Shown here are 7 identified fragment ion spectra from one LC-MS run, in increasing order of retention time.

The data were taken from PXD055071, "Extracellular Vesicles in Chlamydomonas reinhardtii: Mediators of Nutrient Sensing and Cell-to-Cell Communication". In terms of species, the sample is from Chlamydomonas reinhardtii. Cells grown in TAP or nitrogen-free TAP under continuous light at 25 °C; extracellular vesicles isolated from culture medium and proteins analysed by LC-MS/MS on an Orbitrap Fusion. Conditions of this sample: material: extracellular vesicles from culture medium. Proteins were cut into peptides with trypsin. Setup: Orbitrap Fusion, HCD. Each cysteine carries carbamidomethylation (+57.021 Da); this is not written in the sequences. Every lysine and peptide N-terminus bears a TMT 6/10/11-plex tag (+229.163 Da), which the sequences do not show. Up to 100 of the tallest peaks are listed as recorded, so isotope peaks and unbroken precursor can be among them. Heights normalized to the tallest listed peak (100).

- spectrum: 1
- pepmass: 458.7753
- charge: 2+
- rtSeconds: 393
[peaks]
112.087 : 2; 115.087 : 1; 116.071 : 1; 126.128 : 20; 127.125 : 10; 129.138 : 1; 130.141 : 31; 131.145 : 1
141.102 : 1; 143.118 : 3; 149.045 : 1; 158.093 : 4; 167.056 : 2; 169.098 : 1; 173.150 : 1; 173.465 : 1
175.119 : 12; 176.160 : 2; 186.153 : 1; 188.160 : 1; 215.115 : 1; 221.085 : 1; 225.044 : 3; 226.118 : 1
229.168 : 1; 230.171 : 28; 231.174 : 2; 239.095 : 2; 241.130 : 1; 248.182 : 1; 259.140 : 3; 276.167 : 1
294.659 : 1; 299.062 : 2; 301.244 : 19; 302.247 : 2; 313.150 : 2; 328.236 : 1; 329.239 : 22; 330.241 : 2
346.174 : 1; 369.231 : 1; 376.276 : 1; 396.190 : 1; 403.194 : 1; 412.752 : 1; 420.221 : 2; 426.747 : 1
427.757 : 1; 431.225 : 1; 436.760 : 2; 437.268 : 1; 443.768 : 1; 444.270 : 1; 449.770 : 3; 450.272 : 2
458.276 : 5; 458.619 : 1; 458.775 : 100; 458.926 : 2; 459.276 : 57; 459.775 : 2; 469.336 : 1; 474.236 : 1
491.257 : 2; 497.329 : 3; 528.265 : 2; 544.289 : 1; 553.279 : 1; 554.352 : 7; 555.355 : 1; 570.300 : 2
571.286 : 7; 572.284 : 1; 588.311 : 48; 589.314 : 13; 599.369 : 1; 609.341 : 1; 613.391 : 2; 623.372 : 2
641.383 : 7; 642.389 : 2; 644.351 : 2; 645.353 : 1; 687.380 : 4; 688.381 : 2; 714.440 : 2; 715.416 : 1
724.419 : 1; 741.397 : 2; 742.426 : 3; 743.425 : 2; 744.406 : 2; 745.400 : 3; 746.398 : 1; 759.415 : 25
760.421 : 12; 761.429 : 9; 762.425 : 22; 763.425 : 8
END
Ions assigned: 458.775 parent^2, 459.276 parent^2 iso1, 588.311 y6, 130.141 reporter ion, 230.171 tag ion, 329.239 b1, 126.128 reporter ion, 301.244 a1, 589.314 y6 iso1, 175.119 y1, 127.125 reporter ion, 571.286 y6-NH3, 554.352 b4, 641.383 b5, 158.093 y1-NH3, 742.426 b6, 497.329 b3, 259.140 y2-NH3, 449.770 parent-H2O^2, 623.372 b5-H2O, 570.300 y6-H2O, 330.241 b1 iso1, 613.391 a5, 491.257 y5, 231.174 tag ion iso1, 642.389 b5 iso1, 112.087 imm(R-NH3), 459.775 parent^2 iso2, 313.150 int. PAGS, 450.272 parent-H2O^2 iso1, 302.247 a1 iso1, 714.440 a6, 743.425 b6 iso1, 420.221 y4, 403.194 y4-NH3, 226.118 int. PAG, 169.098 int. PA, 555.355 b4 iso1, 141.102 int. PA-CO, 129.138 reporter ion, 276.167 y2, 469.336 a3, 474.236 y5-NH3, 294.659 y6^2, 724.419 b6-H2O, 131.145 reporter ion, 346.174 y3-NH3
Peptide: VPAGSTR (prob. 99%)

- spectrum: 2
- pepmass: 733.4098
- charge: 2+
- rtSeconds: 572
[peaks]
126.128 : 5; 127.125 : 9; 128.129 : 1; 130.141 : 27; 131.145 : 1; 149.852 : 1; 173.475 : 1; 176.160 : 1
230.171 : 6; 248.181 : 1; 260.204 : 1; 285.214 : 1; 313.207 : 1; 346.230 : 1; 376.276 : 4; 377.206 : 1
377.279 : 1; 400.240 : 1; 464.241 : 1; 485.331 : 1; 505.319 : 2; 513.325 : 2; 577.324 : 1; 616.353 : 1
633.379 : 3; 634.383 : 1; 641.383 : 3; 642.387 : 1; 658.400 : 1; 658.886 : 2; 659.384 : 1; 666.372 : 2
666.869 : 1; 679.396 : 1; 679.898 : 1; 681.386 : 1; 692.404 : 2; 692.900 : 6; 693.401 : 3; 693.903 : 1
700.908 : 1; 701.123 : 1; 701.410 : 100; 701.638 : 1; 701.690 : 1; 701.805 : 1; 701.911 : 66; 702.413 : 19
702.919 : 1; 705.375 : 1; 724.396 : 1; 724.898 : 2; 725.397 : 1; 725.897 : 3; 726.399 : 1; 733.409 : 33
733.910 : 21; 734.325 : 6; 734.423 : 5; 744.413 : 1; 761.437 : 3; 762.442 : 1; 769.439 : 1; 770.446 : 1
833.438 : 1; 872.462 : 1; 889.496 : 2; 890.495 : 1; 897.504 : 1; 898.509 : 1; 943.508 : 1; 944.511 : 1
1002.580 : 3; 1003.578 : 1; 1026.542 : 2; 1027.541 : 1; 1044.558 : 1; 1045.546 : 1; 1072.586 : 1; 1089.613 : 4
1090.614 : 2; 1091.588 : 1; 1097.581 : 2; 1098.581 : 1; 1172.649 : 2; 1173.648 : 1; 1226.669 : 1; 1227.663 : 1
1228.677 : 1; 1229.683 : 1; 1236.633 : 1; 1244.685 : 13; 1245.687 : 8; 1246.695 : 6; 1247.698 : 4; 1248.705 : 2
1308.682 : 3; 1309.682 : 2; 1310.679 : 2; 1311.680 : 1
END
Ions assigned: 701.410 parent-CH4SO^2, 733.409 parent^2, 130.141 reporter ion, 733.910 parent^2 iso1, 127.125 reporter ion, 230.171 tag ion, 126.128 reporter ion, 376.276 y1, 1089.613 y7, 761.437 y4, 1002.580 y6, 633.379 y3, 641.383 b4-CH4SO, 889.496 y5, 505.319 y2, 1026.542 b7-CH4SO, 1090.614 y7 iso1, 724.898 parent-NH3^2, 513.325 b3-CH4SO, 769.439 b5-CH4SO, 897.504 b6-CH4SO, 400.240 b2-CH4SO, 1003.578 y6 iso1, 377.206 b1, 1027.541 b7-CH4SO iso1, 890.495 y5 iso1, 131.145 reporter ion, 577.324 b3, 464.241 b2, 762.442 y4 iso1, 872.462 y5-NH3, 705.375 b4, 744.413 y4-NH3, 725.397 parent-NH3^2 iso1, 128.129 reporter ion, 642.387 b4-CH4SO iso1, 898.509 b6-CH4SO iso1, 833.438 b5, 1072.586 y7-NH3, 377.279 y1 iso1, 770.446 b5-CH4SO iso1, 616.353 y3-NH3, 634.383 y3 iso1
Peptide: M[Oxidation]SLQQQEK (prob. 90%)

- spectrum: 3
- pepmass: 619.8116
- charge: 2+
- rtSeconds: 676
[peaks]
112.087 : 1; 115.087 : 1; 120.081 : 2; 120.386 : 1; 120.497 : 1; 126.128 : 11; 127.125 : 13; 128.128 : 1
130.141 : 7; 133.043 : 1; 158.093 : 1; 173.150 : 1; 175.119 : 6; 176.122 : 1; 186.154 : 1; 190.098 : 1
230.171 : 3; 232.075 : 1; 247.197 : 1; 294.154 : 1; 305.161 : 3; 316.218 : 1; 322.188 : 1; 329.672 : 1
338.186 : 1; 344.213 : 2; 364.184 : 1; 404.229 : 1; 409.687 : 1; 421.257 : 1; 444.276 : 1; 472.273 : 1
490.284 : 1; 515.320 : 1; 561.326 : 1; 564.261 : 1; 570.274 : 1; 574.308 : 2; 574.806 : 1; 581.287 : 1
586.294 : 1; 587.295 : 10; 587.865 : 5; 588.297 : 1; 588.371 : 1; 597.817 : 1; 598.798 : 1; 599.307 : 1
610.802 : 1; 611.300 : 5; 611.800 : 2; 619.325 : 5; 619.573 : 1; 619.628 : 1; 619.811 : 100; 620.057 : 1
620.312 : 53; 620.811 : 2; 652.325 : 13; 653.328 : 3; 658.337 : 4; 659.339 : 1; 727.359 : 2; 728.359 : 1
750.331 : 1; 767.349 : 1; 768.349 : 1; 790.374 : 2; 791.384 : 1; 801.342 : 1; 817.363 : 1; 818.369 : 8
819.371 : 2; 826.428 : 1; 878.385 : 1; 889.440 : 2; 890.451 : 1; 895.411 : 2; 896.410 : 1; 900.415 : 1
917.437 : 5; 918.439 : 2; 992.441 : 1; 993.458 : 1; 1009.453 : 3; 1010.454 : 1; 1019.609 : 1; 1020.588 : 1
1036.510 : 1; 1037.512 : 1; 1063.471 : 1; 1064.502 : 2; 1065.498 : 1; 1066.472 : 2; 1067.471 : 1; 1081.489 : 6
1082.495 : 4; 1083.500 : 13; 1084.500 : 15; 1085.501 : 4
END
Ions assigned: 619.811 parent^2, 620.312 parent^2 iso1, 127.125 reporter ion, 652.325 y5, 126.128 reporter ion, 587.295 b3, 818.369 b5, 130.141 reporter ion, 175.119 y1, 917.437 b6, 611.300 parent-NH3^2, 658.337 b4, 230.171 tag ion, 653.328 y5 iso1, 305.161 y2-NH3, 1064.502 b7, 611.800 parent-NH3^2 iso1, 120.081 imm(F), 895.411 y7, 819.371 b5 iso1, 344.213 b1, 620.811 parent^2 iso2, 918.439 b6 iso1, 790.374 a5, 889.440 a6, 133.043 imm(C(cam)), 767.349 y6, 472.273 b2, 1065.498 b7 iso1, 588.297 b3 iso1, 158.093 y1-NH3, 610.802 parent-H2O^2, 659.339 b4 iso1, 128.128 reporter ion, 322.188 y2, 581.287 y4, 896.410 y7 iso1, 316.218 a1, 421.257 y3, 1036.510 a7, 404.229 y3-NH3, 444.276 a2, 890.451 a6 iso1, 801.342 b5-NH3, 768.349 y6 iso1, 791.384 a5 iso1, 878.385 y7-NH3, 232.075 int. AC, 750.331 y6-NH3, 112.087 imm(R-NH3), 570.274 b3-NH3, 900.415 b6-NH3, 564.261 y4-NH3, 176.122 y1 iso1, 1037.512 a7 iso1
Peptide: NQDACVFR (prob. 99%)

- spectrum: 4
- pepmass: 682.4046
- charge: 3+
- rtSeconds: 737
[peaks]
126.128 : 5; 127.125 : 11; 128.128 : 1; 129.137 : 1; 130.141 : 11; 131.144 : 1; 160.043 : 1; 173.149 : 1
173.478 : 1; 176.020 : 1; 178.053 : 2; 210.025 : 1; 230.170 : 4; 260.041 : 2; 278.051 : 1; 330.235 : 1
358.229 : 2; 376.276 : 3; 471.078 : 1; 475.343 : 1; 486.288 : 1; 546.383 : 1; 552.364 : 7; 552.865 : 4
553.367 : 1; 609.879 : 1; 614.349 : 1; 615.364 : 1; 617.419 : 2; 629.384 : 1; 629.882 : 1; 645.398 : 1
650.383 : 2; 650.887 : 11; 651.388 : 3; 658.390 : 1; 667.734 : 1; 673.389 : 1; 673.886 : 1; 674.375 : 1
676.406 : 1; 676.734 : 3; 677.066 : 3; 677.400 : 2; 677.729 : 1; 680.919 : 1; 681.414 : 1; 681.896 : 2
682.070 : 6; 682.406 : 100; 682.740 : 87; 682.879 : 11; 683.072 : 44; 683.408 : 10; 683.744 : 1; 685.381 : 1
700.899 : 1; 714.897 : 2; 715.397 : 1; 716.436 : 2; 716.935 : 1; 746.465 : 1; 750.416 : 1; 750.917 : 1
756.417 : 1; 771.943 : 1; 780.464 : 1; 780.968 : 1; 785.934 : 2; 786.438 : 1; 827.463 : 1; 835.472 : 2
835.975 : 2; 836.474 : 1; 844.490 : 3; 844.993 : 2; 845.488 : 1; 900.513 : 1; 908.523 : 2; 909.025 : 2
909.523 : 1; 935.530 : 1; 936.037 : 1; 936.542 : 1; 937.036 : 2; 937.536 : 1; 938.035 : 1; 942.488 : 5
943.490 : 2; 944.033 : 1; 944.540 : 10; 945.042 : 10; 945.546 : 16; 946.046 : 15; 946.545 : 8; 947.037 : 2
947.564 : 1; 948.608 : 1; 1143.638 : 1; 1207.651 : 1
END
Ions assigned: 682.406 parent^3, 682.740 parent^3 iso1, 683.072 parent^3 iso2, 127.125 reporter ion, 130.141 reporter ion, 683.408 parent^3 iso3, 552.364 y6^2, 126.128 reporter ion, 942.488 b7, 230.170 tag ion, 552.865 y6^2 iso1, 676.734 parent-NH3^3, 844.490 y12^2, 376.276 y1, 677.066 parent-NH3^3 iso1, 844.993 y12^2 iso1, 943.490 b7 iso1, 835.975 y12-NH3^2, 358.229 b1, 714.897 b9^2, 716.436 y10^2, 835.472 b12^2, 650.383 b8^2, 617.419 y4, 677.400 parent-NH3^3 iso2, 785.934 b11^2, 715.397 b9^2 iso1, 750.416 b10^2, 614.349 b3, 676.406 parent-H2O^3, 836.474 y12-NH3^2 iso1, 629.384 int. KEAA, 786.438 b11^2 iso1, 546.383 y3, 486.288 b2, 716.935 y10^2 iso1, 780.464 y11^2, 746.465 y5, 685.381 b4, 845.488 y12^2 iso2, 780.968 y11^2 iso1, 553.367 y6^2 iso2, 475.343 y2, 128.128 reporter ion, 615.364 int. AADK, 756.417 b5, 771.943 y11-NH3^2, 609.879 y7^2, 645.398 y8^2, 827.463 b6, 330.235 a1, 750.917 b10^2 iso1, 677.729 parent-NH3^3 iso3, 129.137 reporter ion, 131.144 reporter ion
Peptide: QQQAAADKEAAVK (prob. 99%)

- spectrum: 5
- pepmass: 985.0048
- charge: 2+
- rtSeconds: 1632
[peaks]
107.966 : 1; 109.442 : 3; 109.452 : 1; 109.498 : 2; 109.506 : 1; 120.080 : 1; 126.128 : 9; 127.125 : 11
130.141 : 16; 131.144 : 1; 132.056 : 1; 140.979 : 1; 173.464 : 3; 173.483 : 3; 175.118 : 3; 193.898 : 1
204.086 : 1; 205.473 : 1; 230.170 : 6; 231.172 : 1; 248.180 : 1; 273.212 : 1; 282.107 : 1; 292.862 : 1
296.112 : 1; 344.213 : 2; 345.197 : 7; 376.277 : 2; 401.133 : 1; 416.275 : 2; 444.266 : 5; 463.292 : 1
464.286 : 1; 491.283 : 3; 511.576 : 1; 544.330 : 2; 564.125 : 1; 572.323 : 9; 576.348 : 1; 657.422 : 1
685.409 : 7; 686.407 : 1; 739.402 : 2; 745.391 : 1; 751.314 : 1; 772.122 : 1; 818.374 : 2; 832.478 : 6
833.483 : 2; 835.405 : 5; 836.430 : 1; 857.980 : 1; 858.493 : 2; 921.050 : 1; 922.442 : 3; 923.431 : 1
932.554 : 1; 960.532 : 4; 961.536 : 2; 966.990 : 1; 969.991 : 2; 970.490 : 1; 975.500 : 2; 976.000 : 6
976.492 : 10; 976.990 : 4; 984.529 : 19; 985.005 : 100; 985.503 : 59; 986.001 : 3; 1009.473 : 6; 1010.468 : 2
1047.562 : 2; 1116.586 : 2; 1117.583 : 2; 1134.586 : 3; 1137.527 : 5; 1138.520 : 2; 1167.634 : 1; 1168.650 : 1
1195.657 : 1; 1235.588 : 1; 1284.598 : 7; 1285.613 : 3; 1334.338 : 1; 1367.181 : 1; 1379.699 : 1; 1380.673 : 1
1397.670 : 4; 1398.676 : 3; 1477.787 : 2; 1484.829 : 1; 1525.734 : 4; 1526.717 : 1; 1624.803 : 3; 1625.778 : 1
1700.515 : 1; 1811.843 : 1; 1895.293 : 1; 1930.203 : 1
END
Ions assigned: 985.005 parent^2, 985.503 parent^2 iso1, 130.141 reporter ion, 127.125 reporter ion, 976.492 parent-NH3^2, 126.128 reporter ion, 572.323 b3, 345.197 b1, 685.409 b4, 1284.598 y12, 230.170 tag ion, 976.000 parent-H2O^2, 1009.473 y10, 832.478 b5, 1137.527 y11, 444.266 b2, 835.405 y8, 1397.670 y13, 976.990 parent-NH3^2 iso1, 960.532 b6, 1525.734 y14, 922.442 y9, 175.118 y1, 1624.803 y15, 1134.586 b8, 1398.676 y13 iso1, 986.001 parent^2 iso2, 1116.586 b8-H2O, 1047.562 b7, 818.374 y8-NH3, 1117.583 b8-H2O iso1, 961.536 b6 iso1, 544.330 a3, 833.483 b5 iso1, 1138.520 y11 iso1, 1010.468 y10 iso1, 416.275 a2, 686.407 b4 iso1, 231.172 tag ion iso1, 1380.673 y13-NH3, 120.080 imm(F), 131.144 reporter ion
Peptide: DVQLFQSSPFSSAGNR (prob. 99%)

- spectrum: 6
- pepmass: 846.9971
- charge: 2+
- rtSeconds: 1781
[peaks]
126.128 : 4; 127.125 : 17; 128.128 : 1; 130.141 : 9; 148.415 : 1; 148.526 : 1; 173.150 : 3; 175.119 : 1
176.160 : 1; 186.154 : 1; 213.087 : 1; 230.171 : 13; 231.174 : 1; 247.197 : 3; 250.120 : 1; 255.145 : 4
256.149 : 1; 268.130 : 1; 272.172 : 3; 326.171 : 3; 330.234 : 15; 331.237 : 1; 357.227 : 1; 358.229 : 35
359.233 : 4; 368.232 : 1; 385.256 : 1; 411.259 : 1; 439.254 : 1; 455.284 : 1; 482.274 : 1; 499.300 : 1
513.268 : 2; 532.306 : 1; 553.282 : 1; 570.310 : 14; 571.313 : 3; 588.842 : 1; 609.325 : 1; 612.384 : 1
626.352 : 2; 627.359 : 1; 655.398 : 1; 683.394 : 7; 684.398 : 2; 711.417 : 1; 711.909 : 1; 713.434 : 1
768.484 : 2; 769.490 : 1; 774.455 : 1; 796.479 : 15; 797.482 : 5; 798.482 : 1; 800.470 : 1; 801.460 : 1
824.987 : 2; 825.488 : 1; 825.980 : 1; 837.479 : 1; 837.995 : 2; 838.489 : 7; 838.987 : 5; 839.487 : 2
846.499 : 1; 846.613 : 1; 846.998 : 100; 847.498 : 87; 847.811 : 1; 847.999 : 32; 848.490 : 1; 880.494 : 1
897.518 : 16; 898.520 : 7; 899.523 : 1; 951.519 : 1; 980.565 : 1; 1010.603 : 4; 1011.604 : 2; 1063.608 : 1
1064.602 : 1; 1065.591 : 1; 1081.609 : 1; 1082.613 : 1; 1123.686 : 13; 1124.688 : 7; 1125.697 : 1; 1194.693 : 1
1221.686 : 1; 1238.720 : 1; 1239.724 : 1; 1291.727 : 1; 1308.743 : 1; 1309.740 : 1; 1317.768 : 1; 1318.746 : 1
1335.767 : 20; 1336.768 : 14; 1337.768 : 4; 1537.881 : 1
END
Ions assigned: 846.998 parent^2, 847.498 parent^2 iso1, 358.229 b1, 847.999 parent^2 iso2, 1335.767 y12, 127.125 reporter ion, 897.518 y8, 330.234 a1, 796.479 b5, 1336.768 y12 iso1, 570.310 b3, 1123.686 y10, 230.171 tag ion, 130.141 reporter ion, 1124.688 y10 iso1, 683.394 b4, 898.520 y8 iso1, 838.489 parent-NH3^2, 797.482 b5 iso1, 838.987 parent-NH3^2 iso1, 255.145 y2-NH3, 359.233 b1 iso1, 126.128 reporter ion, 1010.603 y9, 1337.768 y12 iso2, 272.172 y2, 326.171 int. PDL, 571.313 b3 iso1, 1011.604 y9 iso1, 837.995 parent-H2O^2, 684.398 b4 iso1, 513.268 int. PSTLN, 626.352 int. PSTLNL, 839.487 parent-NH3^2 iso2, 768.484 a5, 1125.697 y10 iso2, 331.237 a1 iso1, 1238.720 y11, 1081.609 b8, 213.087 int. PD, 1308.743 b10, 899.523 y8 iso2, 175.119 y1, 128.128 reporter ion, 385.256 y3, 880.494 y8-NH3, 800.470 y7, 1064.602 b8-H2O iso1, 482.274 y4-NH3, 1239.724 y11 iso1, 231.174 tag ion iso1, 499.300 y4, 1309.740 b10 iso1, 980.565 b7, 1063.608 b8-H2O, 612.384 y5, 655.398 a4, 368.232 y3-NH3, 439.254 int. PDLL, 1318.746 y12-NH3, 798.482 b5 iso2, 713.434 y6, 769.490 a5 iso1, 1082.613 b8 iso1, 1194.693 b9, 455.284 b2, 627.359 int. PSTLNL iso1, 411.259 int. LLPS, 553.282 b3-NH3, 256.149 y2-NH3 iso1, 1221.686 y11-NH3
Peptide: QPDLLPSTLNLPR (prob. 99%)

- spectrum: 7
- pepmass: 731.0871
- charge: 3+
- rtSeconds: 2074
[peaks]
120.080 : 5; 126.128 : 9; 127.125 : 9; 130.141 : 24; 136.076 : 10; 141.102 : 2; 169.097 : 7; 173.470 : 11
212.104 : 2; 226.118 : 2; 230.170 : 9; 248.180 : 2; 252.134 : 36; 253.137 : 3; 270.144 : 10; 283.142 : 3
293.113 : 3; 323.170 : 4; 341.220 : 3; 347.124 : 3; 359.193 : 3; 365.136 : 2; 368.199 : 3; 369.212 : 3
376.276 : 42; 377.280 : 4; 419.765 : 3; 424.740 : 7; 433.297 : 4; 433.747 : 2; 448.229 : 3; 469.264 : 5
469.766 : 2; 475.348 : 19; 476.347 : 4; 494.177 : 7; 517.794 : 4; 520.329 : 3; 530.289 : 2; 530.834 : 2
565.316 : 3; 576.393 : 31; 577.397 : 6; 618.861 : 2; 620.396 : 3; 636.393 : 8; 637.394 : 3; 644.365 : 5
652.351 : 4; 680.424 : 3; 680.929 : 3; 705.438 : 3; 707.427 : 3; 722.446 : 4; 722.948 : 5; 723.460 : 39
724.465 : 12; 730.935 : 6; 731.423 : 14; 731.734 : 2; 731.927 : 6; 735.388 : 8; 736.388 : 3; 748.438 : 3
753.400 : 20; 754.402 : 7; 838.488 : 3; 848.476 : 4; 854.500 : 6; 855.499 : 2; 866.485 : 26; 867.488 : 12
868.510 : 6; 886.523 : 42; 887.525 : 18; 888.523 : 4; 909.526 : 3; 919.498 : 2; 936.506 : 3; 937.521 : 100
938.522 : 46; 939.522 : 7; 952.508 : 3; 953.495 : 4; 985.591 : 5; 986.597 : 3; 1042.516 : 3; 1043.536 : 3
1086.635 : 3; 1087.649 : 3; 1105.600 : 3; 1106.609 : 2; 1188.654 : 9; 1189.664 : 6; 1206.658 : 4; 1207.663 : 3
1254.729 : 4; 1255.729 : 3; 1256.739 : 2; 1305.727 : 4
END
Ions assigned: 937.521 b7, 938.522 b7 iso1, 376.276 y1, 886.523 y5, 723.460 y4, 252.134 int. PAT-H2O, 576.393 y3, 866.485 b6, 130.141 reporter ion, 753.400 b5, 475.348 y2, 887.525 y5 iso1, 867.488 b6 iso1, 724.465 y4 iso1, 136.076 imm(Y), 270.144 int. PAT, 1188.654 b10-H2O, 127.125 reporter ion, 230.170 tag ion, 126.128 reporter ion, 735.388 b5-H2O, 939.522 b7 iso2, 169.097 int. AP, 754.402 b5 iso1, 577.397 y3 iso1, 1189.664 b10-H2O iso1, 868.510 y5-H2O, 120.080 imm(F), 985.591 y6, 848.476 b6-H2O, 1206.658 b10, 377.280 y1 iso1, 888.523 y5 iso2, 1254.729 y9, 476.347 y2 iso1, 652.351 b4, 1305.727 b11, 1255.729 y9 iso1, 1086.635 y7, 565.316 b3, 253.137 int. PAT-H2O iso1, 909.526 a7, 986.597 y6 iso1, 838.488 a6, 1207.663 b10 iso1, 1105.600 b9, 736.388 b5-H2O iso1, 369.212 int. PATV, 1106.609 b9 iso1, 1256.739 y9 iso2, 618.861 y9-H2O^2, 141.102 int. AP-CO
Peptide: FSTSTLAPATVYFTVK (prob. 99%)